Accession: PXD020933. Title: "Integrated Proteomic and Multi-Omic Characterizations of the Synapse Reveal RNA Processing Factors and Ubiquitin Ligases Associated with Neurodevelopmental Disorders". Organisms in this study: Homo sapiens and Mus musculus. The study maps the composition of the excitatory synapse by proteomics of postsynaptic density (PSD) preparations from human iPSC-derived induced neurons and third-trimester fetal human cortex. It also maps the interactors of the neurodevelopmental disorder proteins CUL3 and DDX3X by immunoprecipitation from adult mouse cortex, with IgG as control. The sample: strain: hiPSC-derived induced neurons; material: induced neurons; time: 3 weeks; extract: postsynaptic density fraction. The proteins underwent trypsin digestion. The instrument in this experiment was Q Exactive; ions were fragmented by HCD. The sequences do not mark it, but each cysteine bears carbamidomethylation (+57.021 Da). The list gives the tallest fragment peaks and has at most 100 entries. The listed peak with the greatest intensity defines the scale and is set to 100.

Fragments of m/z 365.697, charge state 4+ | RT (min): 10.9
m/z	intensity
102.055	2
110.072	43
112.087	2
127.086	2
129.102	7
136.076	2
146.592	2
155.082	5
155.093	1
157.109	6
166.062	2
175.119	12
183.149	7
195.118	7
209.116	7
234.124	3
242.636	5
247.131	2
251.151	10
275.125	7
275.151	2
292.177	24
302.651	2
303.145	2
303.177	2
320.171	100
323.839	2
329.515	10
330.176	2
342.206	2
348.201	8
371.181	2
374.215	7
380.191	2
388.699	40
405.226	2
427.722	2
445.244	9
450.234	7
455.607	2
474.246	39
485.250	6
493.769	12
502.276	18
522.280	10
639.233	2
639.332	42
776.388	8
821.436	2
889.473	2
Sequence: RYPGPLHHQAQR
Match confidence: 99%
PTMs: none | Monoisotopic mass: 1458.7593 Da | Intensity explained: 88% | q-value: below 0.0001 | Precursor neutral mass: 1458.759 Da
Annotation:
ion	m/z
b2	320.17
immonium H	110.07
y5	639.33
y6++	388.70
b4	474.25
a2	292.18
y4	502.28
y1	175.12
y8++	493.77
int. LH	251.15
y8+++	329.52
y9++	522.28
y7++	445.24
y6	776.39
int. PLH	348.20
y3	374.22
int. HH	275.13
b3++	209.12
y4-NH3	485.25
y1-H2O	157.11
int. PG	155.08
immonium Y	136.08
y2	303.18
int. PG-CO	127.09
int. GPLH	405.23
b2-NH3	303.15
y7	889.47
b7	821.44
int. HH-CO	247.13
y6-NH3++	380.19
immonium R-NH3	112.09